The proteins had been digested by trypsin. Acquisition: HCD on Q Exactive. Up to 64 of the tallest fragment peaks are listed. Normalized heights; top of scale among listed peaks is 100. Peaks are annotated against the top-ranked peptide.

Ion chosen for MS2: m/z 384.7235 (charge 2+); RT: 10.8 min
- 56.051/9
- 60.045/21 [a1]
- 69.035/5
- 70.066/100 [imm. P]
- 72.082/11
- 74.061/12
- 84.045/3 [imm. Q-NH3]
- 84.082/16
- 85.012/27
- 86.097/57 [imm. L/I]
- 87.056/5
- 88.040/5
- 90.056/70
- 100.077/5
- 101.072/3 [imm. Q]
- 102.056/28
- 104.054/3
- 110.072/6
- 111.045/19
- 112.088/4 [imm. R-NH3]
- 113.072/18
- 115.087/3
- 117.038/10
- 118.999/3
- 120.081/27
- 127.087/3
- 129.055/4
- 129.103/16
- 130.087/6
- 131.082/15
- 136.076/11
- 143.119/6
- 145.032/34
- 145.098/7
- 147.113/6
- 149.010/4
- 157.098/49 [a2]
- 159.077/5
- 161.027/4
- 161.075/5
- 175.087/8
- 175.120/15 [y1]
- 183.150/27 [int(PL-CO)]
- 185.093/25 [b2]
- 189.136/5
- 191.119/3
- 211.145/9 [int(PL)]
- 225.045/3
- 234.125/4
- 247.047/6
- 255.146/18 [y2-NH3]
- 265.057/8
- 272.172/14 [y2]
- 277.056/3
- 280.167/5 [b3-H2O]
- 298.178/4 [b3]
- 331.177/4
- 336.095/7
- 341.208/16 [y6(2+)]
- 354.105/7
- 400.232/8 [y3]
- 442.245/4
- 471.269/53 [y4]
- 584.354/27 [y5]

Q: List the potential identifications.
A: SPLAQPR (0.99)

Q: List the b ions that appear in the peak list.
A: b2 and b3.

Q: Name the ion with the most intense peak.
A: The annotation at m/z 70.066 is imm. P, which stands for the immonium ion of proline.

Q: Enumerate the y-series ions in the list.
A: y1, y2, y3, y4, y5 and y6.